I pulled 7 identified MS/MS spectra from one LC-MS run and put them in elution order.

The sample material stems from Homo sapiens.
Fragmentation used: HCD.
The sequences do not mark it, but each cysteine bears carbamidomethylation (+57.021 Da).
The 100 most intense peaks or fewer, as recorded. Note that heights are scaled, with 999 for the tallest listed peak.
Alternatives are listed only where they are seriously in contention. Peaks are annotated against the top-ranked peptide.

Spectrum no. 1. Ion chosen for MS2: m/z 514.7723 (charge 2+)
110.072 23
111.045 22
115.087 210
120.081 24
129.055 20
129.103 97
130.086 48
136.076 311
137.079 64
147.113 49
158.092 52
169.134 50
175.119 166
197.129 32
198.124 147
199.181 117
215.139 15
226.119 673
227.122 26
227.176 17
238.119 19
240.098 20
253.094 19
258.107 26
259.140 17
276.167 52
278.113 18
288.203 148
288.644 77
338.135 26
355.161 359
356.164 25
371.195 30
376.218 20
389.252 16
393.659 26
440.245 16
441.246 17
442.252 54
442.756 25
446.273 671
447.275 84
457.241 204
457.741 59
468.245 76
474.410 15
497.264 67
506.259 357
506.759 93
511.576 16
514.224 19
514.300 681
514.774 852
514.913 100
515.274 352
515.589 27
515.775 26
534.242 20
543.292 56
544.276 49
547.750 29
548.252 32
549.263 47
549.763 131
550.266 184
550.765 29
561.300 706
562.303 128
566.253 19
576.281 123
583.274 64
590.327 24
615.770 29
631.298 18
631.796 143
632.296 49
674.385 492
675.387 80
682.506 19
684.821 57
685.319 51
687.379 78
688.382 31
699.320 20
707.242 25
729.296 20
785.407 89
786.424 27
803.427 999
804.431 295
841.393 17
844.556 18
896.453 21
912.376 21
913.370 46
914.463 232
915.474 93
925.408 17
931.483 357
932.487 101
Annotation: 175.119 [y1] | 276.167 [y2] | 389.252 [y3] | 446.273 [y4] | 561.300 [y5] | 674.385 [y6] | 803.427 [y7] | 931.483 [y8] | 226.119 [b2] | 355.161 [b3] | 468.245 [b4] | 583.274 [b5] | 158.092 [y1-NH3] | 259.140 [y2-NH3] | 543.292 [y5-H2O] | 544.276 [y5-NH3] | 914.463 [y8-NH3] | 457.241 [y8-H2O++] | 338.135 [b3-NH3] | 198.124 [a2] | 506.259 [parent-NH3++] | 514.774 [parent++] | 197.129 [internal IT-H2O] | 215.139 [internal IT] | 240.098 [internal QE-H2O] | 258.107 [internal QE] | 371.195 [internal QEL] | 227.122 [b2 isotope] | 356.164 [b3 isotope] | 447.275 [y4 isotope] | 457.741 [y8-H2O++ isotope] | 506.759 [parent-NH3++ isotope] | 515.274 [parent++ isotope] | 515.775 [parent++ 2nd isotope] | 562.303 [y5 isotope] | 675.387 [y6 isotope] | 804.431 [y7 isotope] | 915.474 [y8-NH3 isotope] | 932.487 [y8 isotope]
Matches: {"PQELN[Deamidated]GITR": "very strong, 99%"}
Modifications: deamidation on N5
Theoretical neutral mass: 1027.5298 Da
Cleavages seen: 8 of 8

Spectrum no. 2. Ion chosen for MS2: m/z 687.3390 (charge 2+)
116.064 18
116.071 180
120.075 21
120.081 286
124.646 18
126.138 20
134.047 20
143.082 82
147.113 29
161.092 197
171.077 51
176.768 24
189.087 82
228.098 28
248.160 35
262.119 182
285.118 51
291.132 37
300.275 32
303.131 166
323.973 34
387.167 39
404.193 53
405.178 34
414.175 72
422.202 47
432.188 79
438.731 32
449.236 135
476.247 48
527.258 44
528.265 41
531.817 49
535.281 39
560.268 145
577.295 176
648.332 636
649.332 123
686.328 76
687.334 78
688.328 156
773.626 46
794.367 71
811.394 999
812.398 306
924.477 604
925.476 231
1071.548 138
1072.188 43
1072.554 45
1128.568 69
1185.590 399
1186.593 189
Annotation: 147.113 [y1] | 248.160 [y2] | 449.236 [y4] | 577.295 [y5] | 648.332 [y6] | 811.394 [y7] | 924.477 [y8] | 1071.548 [y9] | 1128.568 [y10] | 1185.590 [y11] | 189.087 [b2] | 303.131 [b4] | 560.268 [y5-NH3] | 794.367 [y7-NH3] | 171.077 [b2-H2O] | 228.098 [b3-H2O] | 285.118 [b4-H2O] | 432.188 [b5-H2O] | 161.092 [a2] | 687.334 [parent++] | 262.119 [internal GGF] | 476.247 [internal LYAQ] | 120.081 [imm. F] | 649.332 [y6 isotope] | 812.398 [y7 isotope] | 925.476 [y8 isotope] | 1072.554 [y9 isotope] | 1186.593 [y11 isotope]
Matches: {"STGGFLYAQNSTK": "very strong, 99%"}
Modifications: none
Theoretical neutral mass: 1372.6623 Da
Cleavages seen: 10 of 12

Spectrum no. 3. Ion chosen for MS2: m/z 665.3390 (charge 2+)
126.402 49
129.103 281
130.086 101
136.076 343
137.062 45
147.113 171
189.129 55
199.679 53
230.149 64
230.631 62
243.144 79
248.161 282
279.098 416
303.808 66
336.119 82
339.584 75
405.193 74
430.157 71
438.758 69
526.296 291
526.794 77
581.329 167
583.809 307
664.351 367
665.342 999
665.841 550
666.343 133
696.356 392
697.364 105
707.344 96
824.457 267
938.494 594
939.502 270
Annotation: 147.113 [y1] | 248.161 [y2] | 581.329 [y5] | 696.356 [y6] | 824.457 [y7] | 938.494 [y8] | 526.296 [y9++] | 583.809 [y10++] | 279.098 [b2] | 129.103 [y1-H2O] | 130.086 [y1-NH3] | 230.149 [y2-H2O] | 665.342 [parent++] | 243.144 [internal NK] | 336.119 [internal DGY] | 136.076 [imm. Y] | 526.794 [y9++ isotope] | 665.841 [parent++ isotope] | 666.343 [parent++ 2nd isotope] | 697.364 [y6 isotope] | 939.502 [y8 isotope]
Matches: {"YDINKDGYITK": "very strong, 99%"}
Modifications: none
Theoretical neutral mass: 1328.6612 Da
Cleavages seen: 8 of 10

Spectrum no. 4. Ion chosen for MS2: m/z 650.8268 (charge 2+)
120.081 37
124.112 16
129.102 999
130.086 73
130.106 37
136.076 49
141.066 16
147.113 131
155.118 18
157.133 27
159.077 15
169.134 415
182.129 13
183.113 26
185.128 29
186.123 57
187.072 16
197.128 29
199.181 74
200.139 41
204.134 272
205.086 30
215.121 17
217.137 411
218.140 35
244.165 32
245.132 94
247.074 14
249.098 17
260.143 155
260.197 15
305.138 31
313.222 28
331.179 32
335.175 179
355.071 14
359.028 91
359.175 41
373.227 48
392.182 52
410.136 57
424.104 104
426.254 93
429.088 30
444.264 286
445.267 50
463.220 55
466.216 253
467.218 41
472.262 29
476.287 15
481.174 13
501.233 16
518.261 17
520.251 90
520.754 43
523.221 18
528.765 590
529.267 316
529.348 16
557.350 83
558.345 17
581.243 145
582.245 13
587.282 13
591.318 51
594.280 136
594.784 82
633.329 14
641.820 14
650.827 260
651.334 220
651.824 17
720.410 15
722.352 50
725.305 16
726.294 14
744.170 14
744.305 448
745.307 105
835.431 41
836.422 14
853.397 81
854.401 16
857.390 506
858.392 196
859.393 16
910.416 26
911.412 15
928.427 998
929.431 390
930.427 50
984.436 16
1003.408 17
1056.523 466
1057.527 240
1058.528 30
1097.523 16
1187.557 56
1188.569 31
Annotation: 147.113 [y1] | 204.134 [y2] | 335.175 [y3] | 466.216 [y4] | 581.243 [y5] | 744.305 [y6] | 857.390 [y7] | 928.427 [y8] | 1056.523 [y9] | 528.765 [y9++] | 1187.557 [y10] | 594.280 [y10++] | 245.132 [b2] | 373.227 [b3] | 444.264 [b4] | 557.350 [b5] | 720.410 [b6] | 835.431 [b7] | 1097.523 [b9] | 129.102 [y1-H2O] | 130.086 [y1-NH3] | 186.123 [y2-H2O] | 726.294 [y6-H2O] | 910.416 [y8-H2O] | 520.251 [y9-NH3++] | 426.254 [b4-H2O] | 217.137 [a2] | 641.820 [parent-H2O++] | 650.827 [parent++] | 157.133 [internal AI-CO] | 185.128 [internal AI] | 200.139 [internal KA] | 247.074 [internal DM] | 260.143 [internal MK] | 313.222 [internal KAI] | 331.179 [internal MKA] | 392.182 [internal IYD] | 410.136 [internal YDM] | 463.220 [internal AIYD] | 476.287 [internal KAIY] | 523.221 [internal IYDM] | 136.076 [imm. Y] | 130.106 [y1-H2O isotope] | 218.140 [a2 isotope] | 445.267 [b4 isotope] | 467.218 [y4 isotope] | 520.754 [y9-NH3++ isotope] | 529.267 [y9++ isotope] | 582.245 [y5 isotope] | 594.784 [y10++ isotope] | 651.334 [parent++ isotope] | 745.307 [y6 isotope] | 858.392 [y7 isotope] | 859.393 [y7 2nd isotope] | 911.412 [y8-H2O isotope] | 929.431 [y8 isotope] | 930.427 [y8 2nd isotope] | 1057.527 [y9 isotope] | 1058.528 [y9 2nd isotope] | 1188.569 [y10 isotope]
Matches: {"IMKAIYDMMGK": "very strong, 99%"}
Modifications: none
Theoretical neutral mass: 1299.6389 Da
Cleavages seen: 10 of 10

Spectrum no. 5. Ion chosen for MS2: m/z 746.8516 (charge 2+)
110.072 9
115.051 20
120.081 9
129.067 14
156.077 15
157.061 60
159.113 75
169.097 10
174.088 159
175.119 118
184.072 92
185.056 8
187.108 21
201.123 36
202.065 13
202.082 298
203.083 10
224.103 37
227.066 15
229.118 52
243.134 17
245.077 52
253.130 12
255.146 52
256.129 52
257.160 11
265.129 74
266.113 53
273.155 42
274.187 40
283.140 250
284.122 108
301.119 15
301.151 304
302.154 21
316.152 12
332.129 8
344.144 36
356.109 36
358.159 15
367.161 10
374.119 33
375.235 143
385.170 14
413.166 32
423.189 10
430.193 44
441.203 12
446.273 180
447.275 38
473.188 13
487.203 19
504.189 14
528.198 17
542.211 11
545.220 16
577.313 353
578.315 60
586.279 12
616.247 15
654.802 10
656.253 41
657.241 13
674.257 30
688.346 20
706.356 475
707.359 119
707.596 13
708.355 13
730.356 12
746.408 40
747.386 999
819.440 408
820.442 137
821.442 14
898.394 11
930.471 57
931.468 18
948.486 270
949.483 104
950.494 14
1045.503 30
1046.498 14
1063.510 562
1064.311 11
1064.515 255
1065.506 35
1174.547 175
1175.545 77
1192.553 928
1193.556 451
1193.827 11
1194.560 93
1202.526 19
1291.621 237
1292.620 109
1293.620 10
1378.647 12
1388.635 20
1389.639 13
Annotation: 175.119 [y1] | 274.187 [y2] | 375.235 [y3] | 446.273 [y4] | 577.313 [y5] | 706.356 [y6] | 819.440 [y7] | 948.486 [y8] | 1063.510 [y9] | 1192.553 [y10] | 1291.621 [y11] | 1378.647 [y12] | 202.082 [b2] | 301.151 [b3] | 430.193 [b4] | 545.220 [b5] | 674.257 [b6] | 257.160 [y2-NH3] | 688.346 [y6-H2O] | 930.471 [y8-H2O] | 1045.503 [y9-H2O] | 1174.547 [y10-H2O] | 184.072 [b2-H2O] | 185.056 [b2-NH3] | 283.140 [b3-H2O] | 284.122 [b3-NH3] | 413.166 [b4-NH3] | 528.198 [b5-NH3] | 656.253 [b6-H2O] | 657.241 [b6-NH3] | 174.088 [a2] | 273.155 [a3] | 159.113 [internal SV-CO] | 169.097 [internal SV-H2O] | 187.108 [internal SV] | 201.123 [internal TV] | 203.083 [internal MA] | 227.066 [internal ED-H2O] | 229.118 [internal VE] | 243.134 [internal EL] | 245.077 [internal ED] | 316.152 [internal SVE] | 332.129 [internal EMA] | 344.144 [internal VED] | 356.109 [internal EDE-H2O] | 358.159 [internal DEL] | 374.119 [internal EDE] | 473.188 [internal VEDE] | 487.203 [internal EDEL] | 302.154 [b3 isotope] | 447.275 [y4 isotope] | 578.315 [y5 isotope] | 707.359 [y6 isotope] | 820.442 [y7 isotope] | 821.442 [y7 2nd isotope] | 931.468 [y8-H2O isotope] | 949.483 [y8 isotope] | 950.494 [y8 2nd isotope] | 1046.498 [y9-H2O isotope] | 1064.515 [y9 isotope] | 1175.545 [y10-H2O isotope] | 1193.556 [y10 isotope] | 1194.560 [y10 2nd isotope] | 1292.620 [y11 isotope] | 1293.620 [y11 2nd isotope]
Matches: {"NSVEDELEMATVR": "very strong, 99%"}
Modifications: none
Theoretical neutral mass: 1491.6875 Da
Cleavages seen: 12 of 12

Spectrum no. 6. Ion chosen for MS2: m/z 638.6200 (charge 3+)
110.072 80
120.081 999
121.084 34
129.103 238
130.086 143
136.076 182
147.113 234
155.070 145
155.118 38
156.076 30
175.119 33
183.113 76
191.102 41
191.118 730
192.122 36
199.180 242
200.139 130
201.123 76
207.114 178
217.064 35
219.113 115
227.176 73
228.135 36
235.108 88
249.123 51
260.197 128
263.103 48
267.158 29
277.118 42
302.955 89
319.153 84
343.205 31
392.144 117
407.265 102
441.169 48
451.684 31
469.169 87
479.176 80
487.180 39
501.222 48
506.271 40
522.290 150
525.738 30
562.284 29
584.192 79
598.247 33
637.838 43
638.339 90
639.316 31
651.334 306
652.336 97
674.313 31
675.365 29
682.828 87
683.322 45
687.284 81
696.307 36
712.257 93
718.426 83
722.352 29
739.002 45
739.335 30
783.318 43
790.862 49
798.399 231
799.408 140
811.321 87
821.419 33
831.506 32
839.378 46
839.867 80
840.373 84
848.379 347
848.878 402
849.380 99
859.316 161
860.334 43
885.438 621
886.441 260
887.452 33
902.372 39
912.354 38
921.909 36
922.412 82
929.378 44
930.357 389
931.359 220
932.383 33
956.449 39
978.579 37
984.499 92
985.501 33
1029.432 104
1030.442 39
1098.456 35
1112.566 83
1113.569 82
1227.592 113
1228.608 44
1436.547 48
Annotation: 147.113 [y1] | 260.197 [y2] | 407.265 [y3] | 522.290 [y4] | 651.334 [y5] | 798.399 [y6] | 885.438 [y7] | 984.499 [y8] | 1112.566 [y10] | 1227.592 [y11] | 682.828 [y12++] | 790.862 [y14++] | 848.379 [y15++] | 921.909 [y16++] | 219.113 [b2] | 687.284 [b6] | 859.316 [b8] | 930.357 [b9] | 1029.432 [b10] | 129.103 [y1-H2O] | 130.086 [y1-NH3] | 674.313 [y12-NH3++] | 839.378 [y15-H2O++] | 839.867 [y15-NH3++] | 912.354 [b9-H2O] | 1098.456 [b11-H2O] | 191.118 [a2] | 207.114 [internal SF-CO] | 228.135 [internal GAV] | 235.108 [internal SF] | 249.123 [internal FE-CO] | 263.103 [internal FD] | 277.118 [internal FE] | 392.144 [internal FED] | 469.169 [internal DTDH] | 479.176 [internal FDTD] | 110.072 [imm. H] | 120.081 [imm. F] | 121.084 [imm. F isotope] | 192.122 [a2 isotope] | 652.336 [y5 isotope] | 799.408 [y6 isotope] | 840.373 [y15-NH3++ isotope] | 848.878 [y15++ isotope] | 849.380 [y15++ 2nd isotope] | 886.441 [y7 isotope] | 887.452 [y7 2nd isotope] | 931.359 [b9 isotope] | 985.501 [y8 isotope] | 1030.442 [b10 isotope] | 1113.569 [y10 isotope]
Matches: {"AFDTDHN[Deamidated]GAVSFEDFIK": "strong, 90%"}
Modifications: deamidation on N7
Theoretical neutral mass: 1912.8479 Da
Cleavages seen: 15 of 16

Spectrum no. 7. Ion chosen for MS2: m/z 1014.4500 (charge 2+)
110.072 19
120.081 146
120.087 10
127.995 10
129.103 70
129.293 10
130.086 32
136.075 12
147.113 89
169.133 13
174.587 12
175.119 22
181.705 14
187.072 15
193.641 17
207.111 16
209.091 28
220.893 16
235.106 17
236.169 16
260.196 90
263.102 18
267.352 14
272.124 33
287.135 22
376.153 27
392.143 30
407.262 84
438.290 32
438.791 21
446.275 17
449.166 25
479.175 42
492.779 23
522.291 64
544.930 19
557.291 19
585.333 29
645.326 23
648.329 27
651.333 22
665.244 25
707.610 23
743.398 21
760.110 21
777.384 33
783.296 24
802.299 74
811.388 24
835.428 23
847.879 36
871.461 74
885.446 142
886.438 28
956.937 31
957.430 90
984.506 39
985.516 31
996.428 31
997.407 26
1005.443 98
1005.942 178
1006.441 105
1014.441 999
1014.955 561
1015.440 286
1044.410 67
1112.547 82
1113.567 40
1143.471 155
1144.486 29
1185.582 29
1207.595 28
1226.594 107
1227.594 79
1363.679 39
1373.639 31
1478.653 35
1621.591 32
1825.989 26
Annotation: 147.113 [y1] | 260.196 [y2] | 407.262 [y3] | 522.291 [y4] | 651.333 [y5] | 885.446 [y7] | 984.506 [y8] | 1112.547 [y10] | 1226.594 [y11] | 1363.679 [y12] | 847.879 [y15++] | 956.937 [y17++] | 187.072 [b2] | 449.166 [b4] | 665.244 [b6] | 802.299 [b7] | 1044.410 [b10] | 1143.471 [b11] | 129.103 [y1-H2O] | 130.086 [y1-NH3] | 1005.443 [parent-H2O++] | 1005.942 [parent-NH3++] | 207.111 [internal SF-CO] | 235.106 [internal SF] | 263.102 [internal FD] | 392.143 [internal FED] | 479.175 [internal FDTD] | 110.072 [imm. H] | 120.081 [imm. F] | 985.516 [y8 isotope] | 1006.441 [parent-NH3++ isotope] | 1227.594 [y11 isotope]
Matches: {"N[Deamidated]AFDTDHNGAVSFEDFIK": "very strong, 99%"}
Modifications: deamidation on N1
Theoretical neutral mass: 2026.8909 Da
Cleavages seen: 14 of 17